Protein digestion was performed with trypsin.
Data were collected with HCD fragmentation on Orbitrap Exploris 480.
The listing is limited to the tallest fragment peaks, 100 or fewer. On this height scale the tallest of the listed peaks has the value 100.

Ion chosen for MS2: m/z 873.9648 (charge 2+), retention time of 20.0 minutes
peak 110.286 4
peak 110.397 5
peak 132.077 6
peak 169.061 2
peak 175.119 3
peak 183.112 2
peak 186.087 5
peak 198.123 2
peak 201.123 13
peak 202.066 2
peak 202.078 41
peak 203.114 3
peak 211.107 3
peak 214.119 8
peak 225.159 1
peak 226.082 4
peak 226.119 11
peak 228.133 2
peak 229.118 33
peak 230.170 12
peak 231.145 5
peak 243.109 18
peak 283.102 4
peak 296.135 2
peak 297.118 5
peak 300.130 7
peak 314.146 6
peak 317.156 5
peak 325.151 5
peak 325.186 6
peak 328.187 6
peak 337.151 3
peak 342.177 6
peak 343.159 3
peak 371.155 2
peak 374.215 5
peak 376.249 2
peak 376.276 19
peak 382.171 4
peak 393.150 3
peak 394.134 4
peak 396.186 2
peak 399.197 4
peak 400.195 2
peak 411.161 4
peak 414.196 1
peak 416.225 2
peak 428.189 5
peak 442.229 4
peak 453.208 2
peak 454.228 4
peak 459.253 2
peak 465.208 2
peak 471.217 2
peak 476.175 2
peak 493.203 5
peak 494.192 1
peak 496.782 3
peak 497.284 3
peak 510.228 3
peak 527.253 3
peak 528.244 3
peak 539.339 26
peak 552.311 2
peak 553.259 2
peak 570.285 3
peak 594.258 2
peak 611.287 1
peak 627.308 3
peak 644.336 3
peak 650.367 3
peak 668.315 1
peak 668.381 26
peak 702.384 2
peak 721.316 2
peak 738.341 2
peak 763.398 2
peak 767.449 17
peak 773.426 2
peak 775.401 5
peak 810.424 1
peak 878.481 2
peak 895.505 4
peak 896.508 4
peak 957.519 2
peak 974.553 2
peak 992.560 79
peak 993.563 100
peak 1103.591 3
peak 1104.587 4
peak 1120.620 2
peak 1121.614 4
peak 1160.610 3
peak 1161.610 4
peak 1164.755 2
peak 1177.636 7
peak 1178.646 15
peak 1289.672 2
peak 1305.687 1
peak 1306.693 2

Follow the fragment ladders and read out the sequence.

The precursor, m/z 873.9648 with charge state 2+, has neutral mass 1745.915 Da.

In the y series, reading runs from the C-terminus and begins at water plus a proton (19.018):
y1 376.276: +357.258 = K(+229.16)
y2 539.339: +163.063 = Y
y3 668.381: +129.042 = E
y4 767.449: +99.068 = V
y5 895.505: +128.056 = Q
y6 992.560: +97.055 = P
y7 1120.620: +128.060 = Q
y8 1177.636: +57.016 = G
y9 1305.687: +128.051 = Q
From the final y ion to the whole peptide (MH+): 441.24 = a gap, not read here

b ions read from the N-terminal end; the starting point is a proton (1.007):
b2 229.118: +228.111 = a gap (could be D + L/I, or E + V, or M + P, in either order)
b3 328.187: +99.069 = V
b4 442.229: +114.042 = N
b5 570.285: +128.056 = Q
b6 627.308: +57.023 = G

Sequence with mass gaps: (228.111 Da)VNQGQPQVEYK[+229.1629].

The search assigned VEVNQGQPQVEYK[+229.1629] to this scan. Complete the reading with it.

228.111: VE, 228.111 by calculation
Whole peptide: calculated 1745.915 Da, measured 1745.915.

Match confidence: secure, 99%
Assignments:
ion	m/z
y1+	376.28
y2+	539.34
y3+	668.38
y4+	767.45
y5+	895.51
y6+	992.56
y6++	496.78
y7+	1120.62
y8+	1177.64
y9+	1305.69
b2+	229.12
b3+	328.19
b4+	442.23
b5+	570.29
b6+	627.31
y3-H2O+	650.37
y5-NH3+	878.48
y6-H2O+	974.55
y7-NH3+	1103.59
y8-NH3+	1160.61
b2-H2O+	211.11
b5-NH3+	553.26
b7-NH3+	738.34
a2+	201.12
NQG internal	300.13
QGQ internal	314.15
EVN-H2O internal	325.15
PQV internal	325.19
VNQ internal	342.18
EVN internal	343.16
VNQG internal	399.20
NQGQ internal	428.19
PQVE internal	454.23
EVNQ internal	471.22
cleaved tag	230.17
y6++ M+1	497.28
y5+ M+1	896.51
y7-NH3+ M+1	1104.59
y8-NH3+ M+1	1161.61
y9+ M+1	1306.69